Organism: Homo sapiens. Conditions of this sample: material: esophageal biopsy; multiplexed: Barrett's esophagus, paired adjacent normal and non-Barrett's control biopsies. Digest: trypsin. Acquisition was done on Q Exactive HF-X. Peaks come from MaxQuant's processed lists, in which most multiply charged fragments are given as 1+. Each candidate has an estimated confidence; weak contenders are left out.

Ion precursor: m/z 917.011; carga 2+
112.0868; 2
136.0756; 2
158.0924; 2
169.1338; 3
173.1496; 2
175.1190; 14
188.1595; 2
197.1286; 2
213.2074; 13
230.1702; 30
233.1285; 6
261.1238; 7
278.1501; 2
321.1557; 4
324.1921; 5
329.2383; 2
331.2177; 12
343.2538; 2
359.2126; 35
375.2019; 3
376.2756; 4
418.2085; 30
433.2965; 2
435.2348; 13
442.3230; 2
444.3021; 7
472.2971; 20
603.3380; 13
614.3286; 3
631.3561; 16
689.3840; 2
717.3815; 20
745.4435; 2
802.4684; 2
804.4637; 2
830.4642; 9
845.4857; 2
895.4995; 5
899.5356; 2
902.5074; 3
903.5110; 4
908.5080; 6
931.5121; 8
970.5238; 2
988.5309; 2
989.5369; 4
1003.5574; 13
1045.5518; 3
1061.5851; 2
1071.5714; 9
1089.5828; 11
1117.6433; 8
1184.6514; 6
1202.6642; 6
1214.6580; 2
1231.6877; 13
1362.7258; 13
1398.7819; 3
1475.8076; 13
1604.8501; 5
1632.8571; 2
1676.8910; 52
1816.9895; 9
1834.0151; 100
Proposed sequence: [TMT6plex]-ELMNLTGTIPVPYR
Estimated confidence: 99%
PTMs: a TMT 6/10/11-plex tag on the N-terminus; Monoisotopic mass: 1832.0069 Da; Matched intensity: 54%; Backbone bonds with an ion: 11 of 13; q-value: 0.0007; Source protein: Tumor susceptibility gene 101 protein (TSG101, Q99816); Residues: 51-64; Organism: Homo sapiens; Neutral mass: 1832.007 Da; Residues whose order the peaks leave open: P10-V11, P12-Y13
Fragment ions:
112.0868: R-NH3 immonium
136.0756: Y immonium
158.0924: y1-NH3
169.1338: internal-PV-CO
175.1190: y1
197.1286: internal-PV
230.1702: cleaved tag
233.1285: internal-PY-CO
261.1238: internal-PY
321.1557: y2-NH3
331.2177: a1
359.2126: b1
418.2085: y3-NH3
435.2348: y3
444.3021: a2
472.2971: b2
603.3380: b3
614.3286: y5-NH3
631.3561: y5
689.3840: a4
717.3815: b4
802.4684: a5
830.4642: b5
845.4857: y7
902.5074: y8
903.5110: a6
931.5121: b6
970.5238: b7-H2O
988.5309: b7
1003.5574: y9
1061.5851: a8
1071.5714: b8-H2O
1089.5828: b8
1184.6514: b9-H2O
1202.6642: b9
1398.7819: b11